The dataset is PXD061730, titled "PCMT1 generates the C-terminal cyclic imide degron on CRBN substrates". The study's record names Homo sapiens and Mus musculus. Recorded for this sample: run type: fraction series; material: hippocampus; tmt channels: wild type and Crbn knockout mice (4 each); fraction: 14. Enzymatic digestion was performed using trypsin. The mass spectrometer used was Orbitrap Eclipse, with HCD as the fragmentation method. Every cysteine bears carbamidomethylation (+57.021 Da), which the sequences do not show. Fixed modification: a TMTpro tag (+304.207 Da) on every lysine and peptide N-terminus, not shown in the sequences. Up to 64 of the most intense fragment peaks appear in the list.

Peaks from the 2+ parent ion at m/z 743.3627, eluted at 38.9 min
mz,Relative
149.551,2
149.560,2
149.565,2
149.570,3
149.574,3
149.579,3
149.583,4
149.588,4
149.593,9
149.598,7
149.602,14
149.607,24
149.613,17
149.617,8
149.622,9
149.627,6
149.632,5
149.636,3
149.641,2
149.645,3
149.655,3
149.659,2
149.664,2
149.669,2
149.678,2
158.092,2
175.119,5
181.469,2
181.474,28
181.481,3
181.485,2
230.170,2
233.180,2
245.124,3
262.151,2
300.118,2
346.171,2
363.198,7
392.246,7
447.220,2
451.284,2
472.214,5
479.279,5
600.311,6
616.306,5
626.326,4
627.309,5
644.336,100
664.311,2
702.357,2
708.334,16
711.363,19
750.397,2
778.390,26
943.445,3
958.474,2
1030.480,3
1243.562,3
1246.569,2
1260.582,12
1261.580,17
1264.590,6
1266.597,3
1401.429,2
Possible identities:
  SSPSDPM[Oxidation]TTSR 0.99
Modified residues: oxidation on M7 | Calculated monoisotopic mass: 1484.7102 Da | Precursor error: +0.5 ppm | Explained intensity: 45% | Cleavages seen: 6 of 10 | Neutral mass: 1484.711 Da | Order not shown by the fragments: P3-D5, P6-T8
Labelled peaks: 158.092 = y1-17 | 175.119 = y1 | 245.124 = y2-17 | 262.151 = y2 | 346.171 = y3-17 | 363.198 = y3 | 392.246 = b1 | 447.220 = y4-17 | 451.284 = a2 | 479.279 = b2 | 644.336 = y6-64 | 708.334 = y6 | 711.363 = precursor-64^2 | 750.397 = a5 | 778.390 = b5 | 943.445 = y9-64 | 958.474 = b7-64 | 1030.480 = y10-64